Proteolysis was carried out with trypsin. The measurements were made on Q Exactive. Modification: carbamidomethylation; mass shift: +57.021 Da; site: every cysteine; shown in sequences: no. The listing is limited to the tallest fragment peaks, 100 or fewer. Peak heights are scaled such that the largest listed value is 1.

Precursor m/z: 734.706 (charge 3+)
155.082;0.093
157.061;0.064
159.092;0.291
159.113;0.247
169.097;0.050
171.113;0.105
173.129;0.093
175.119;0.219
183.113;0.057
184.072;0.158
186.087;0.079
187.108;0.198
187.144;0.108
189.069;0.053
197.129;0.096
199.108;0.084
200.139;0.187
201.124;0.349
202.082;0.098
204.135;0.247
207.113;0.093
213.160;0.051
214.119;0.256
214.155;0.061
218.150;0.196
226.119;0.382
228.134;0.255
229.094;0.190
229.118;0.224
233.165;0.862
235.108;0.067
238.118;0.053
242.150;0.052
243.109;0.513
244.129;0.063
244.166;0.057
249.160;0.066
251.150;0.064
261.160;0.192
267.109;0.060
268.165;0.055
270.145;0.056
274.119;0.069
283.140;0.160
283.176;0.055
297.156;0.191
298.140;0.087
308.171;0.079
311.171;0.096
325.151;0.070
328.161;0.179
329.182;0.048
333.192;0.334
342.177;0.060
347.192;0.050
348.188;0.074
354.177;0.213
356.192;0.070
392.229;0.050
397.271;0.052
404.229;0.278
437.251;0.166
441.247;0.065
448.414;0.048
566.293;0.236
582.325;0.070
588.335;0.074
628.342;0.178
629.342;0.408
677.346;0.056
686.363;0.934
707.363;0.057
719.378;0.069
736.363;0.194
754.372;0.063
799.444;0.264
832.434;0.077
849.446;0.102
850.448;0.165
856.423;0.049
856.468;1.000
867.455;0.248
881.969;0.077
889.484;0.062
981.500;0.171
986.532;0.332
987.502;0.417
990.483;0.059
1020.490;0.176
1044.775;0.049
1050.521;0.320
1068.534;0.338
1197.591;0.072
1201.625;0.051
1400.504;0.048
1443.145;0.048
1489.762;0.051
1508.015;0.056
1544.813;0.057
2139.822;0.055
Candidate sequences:
1. SVLHESTLNSFMGLGPQAWK (prob. 99%)
Modifications: none
Calculated mass: 2201.0939 Da
Backbone bonds with an ion: 14 of 19
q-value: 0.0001
Neutral mass: 2201.096 Da
Stretches of unproven order: S1-V2, L3-H4, S6-T7, P16-Q17, W19-K20
Ions assigned:
ion	m/z
y8	856.468
y6	686.363
y9	987.502
y5	629.342
b10	1068.534
y2	333.192
b10-18	1050.521
W immonium	159.092
y3	404.229
y7	799.444
internal GLG	228.134
b8	867.455
a2	159.113
b5	566.293
internal GPQA	354.177
b2	187.108
b7-18	736.363
internal PQA	297.156
b9	981.500
b4	437.251
internal GPQ	283.140
b8-18	849.446
internal TLN-18	311.171
b11-18	1197.591
b7	754.372
internal LGP	268.165
b2-18	169.097
internal TLN	329.182